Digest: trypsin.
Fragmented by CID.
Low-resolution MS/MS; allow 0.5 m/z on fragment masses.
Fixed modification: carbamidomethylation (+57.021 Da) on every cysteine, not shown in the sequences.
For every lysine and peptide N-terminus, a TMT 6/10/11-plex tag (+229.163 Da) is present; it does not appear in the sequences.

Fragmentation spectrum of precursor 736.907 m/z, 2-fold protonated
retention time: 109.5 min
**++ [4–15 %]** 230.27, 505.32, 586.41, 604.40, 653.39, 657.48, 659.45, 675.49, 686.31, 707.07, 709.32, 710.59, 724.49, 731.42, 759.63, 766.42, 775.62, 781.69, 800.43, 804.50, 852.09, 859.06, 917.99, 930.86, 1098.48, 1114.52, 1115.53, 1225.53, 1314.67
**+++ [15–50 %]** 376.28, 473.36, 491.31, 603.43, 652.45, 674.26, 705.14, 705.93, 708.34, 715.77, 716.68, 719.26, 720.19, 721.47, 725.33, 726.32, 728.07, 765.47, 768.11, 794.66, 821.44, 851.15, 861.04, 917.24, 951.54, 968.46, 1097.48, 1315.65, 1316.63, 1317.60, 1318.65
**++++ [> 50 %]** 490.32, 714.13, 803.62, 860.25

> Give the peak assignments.
y(1) 376.28; y(2) 505.32; y(3) 652.45; y(3) isotope 653.39; b(4) 708.34; b(4) isotope 709.32; prec-H2O++ 728.07; y(4) 765.47; y(4) isotope 766.42; b(5) 821.44; y(6) 951.54; b(6) 968.46; b(7) 1097.48; b(7) isotope 1098.48; y(7) 1114.52; y(7) isotope 1115.53

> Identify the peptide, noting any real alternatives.
T(fo)YGEIFEK
Estimated probability: 90%

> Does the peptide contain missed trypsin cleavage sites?
No site was missed.